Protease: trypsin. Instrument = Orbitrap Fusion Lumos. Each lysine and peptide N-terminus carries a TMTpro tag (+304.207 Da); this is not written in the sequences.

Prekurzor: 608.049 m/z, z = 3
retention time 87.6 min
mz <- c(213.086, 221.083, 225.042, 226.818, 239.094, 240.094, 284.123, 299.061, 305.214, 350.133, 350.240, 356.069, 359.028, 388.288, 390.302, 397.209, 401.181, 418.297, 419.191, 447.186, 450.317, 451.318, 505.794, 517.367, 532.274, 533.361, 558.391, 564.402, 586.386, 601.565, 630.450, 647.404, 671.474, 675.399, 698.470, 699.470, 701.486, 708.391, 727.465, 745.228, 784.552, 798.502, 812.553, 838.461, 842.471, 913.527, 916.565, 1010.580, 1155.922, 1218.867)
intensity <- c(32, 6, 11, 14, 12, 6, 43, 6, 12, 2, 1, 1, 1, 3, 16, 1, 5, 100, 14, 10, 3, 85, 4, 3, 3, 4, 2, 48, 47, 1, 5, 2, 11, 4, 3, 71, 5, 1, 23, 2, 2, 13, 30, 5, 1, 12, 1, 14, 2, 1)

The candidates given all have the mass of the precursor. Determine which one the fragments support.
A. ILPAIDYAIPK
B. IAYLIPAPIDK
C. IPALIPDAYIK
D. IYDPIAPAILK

Option C, IPALIPDAYIK. Matched ions (b and y): 6 for A, 2 for B, 11 for C and 3 for D.

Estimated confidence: 99%
Peaks accounted for: 418.297 -> b1; 451.318 -> y1; 699.470 -> b4; 564.402 -> y2; 586.386 -> b3; 284.123 -> int(PDA); 213.086 -> int(PD); 812.553 -> b5; 727.465 -> y3; 390.302 -> a1; 1010.580 -> y6; 798.502 -> y4; 913.527 -> y5; 305.214 -> whole tag; 671.474 -> a4; 447.186 -> int(PDAY); 505.794 -> y6^2+; 558.391 -> a3; 350.133 -> int(DAY); 397.209 -> int(IPDA)